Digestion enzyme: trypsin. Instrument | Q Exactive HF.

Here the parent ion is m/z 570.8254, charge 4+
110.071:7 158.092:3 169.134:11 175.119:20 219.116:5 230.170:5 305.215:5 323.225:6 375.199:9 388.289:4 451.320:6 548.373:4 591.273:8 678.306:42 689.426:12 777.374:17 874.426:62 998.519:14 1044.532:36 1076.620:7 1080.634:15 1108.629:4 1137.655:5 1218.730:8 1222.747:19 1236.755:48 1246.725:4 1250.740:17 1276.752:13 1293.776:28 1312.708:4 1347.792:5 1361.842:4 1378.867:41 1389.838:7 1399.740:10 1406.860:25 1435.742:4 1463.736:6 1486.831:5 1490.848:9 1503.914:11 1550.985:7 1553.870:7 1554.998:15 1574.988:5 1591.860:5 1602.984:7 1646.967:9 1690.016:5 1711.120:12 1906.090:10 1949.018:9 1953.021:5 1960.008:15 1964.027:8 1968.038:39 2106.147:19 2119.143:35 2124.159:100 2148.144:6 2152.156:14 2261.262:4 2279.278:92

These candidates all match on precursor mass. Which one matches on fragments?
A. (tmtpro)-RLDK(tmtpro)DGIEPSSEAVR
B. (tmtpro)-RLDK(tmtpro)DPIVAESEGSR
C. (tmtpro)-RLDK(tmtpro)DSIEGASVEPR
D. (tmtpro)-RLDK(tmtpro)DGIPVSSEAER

Selected: D, (tmtpro)-RLDK(tmtpro)DGIPVSSEAER. Matching b and y ions: 9 for A, 6 for B, 6 for C and 16 for D.

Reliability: 99%
Ions assigned:
ion	m/z
y8	874.426
b5	1236.755
y6	678.306
a7	1378.867
y10	1044.532
b6	1293.776
b7	1406.860
y1	175.119
y7	777.374
b6-NH3	1276.752
b3	689.426
b8	1503.914
b12	1906.090
y3	375.199
y5	591.273
b9	1602.984
b7-NH3	1389.838
y12	1591.860
b10	1690.016
whole tag	305.215
a9	1574.988
y1-NH3	158.092